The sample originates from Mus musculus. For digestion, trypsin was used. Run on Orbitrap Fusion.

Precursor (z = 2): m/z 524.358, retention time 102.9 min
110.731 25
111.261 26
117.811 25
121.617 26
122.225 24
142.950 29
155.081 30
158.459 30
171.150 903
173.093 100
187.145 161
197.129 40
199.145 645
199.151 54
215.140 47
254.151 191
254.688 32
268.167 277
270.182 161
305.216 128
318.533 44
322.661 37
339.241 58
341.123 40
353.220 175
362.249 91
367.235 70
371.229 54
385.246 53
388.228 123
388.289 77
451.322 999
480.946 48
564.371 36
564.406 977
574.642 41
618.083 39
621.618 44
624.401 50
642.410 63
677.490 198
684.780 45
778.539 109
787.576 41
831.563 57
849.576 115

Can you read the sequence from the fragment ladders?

The precursor m/z of 524.358 at charge 2+ translates to a neutral mass of 1046.701 Da.

The y ions, taken from the C-terminus, build up from water plus a proton (19.018):
y1 451.322: +432.304 = K(+304.21)
y2 564.406: +113.084 = L/I
y3 677.490: +113.084 = L/I
y4 778.539: +101.049 = T
y5 849.576: +71.037 = A
How far from the last y ion to MH+? 198.13 = a gap consistent with V + V

b series, read from the N-terminus, beginning at a proton (1.007):
b2 199.145: +198.138 = a gap consistent with V + V
b3 270.182: +71.037 = A
b4 371.229: +101.047 = T
Mass difference, last b ion to MH+ minus H2O: 658.47 = a gap of unknown composition

Partial sequence: <198.138>ATLLK(tmtpro). Any L could be I.

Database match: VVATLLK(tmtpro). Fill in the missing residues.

VV weighs 198.137, for the gap of 198.138.
Peptide mass: 1046.702 Da (calculated).

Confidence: near certain, 98%
Fragment assignments: 451.32 (y1) | 564.41 (y2) | 677.49 (y3) | 778.54 (y4) | 849.58 (y5) | 199.15 (b2) | 270.18 (b3) | 371.23 (b4) | 831.56 (y5-H2O) | 353.22 (b4-H2O) | 171.15 (a2) | 155.08 (int(AT-H2O)) | 173.09 (int(AT)) | 187.15 (int(TL-CO)) | 197.13 (int(TL-H2O)) | 215.14 (int(TL)) | 385.25 (int(VATL)) | 305.22 (intact tag)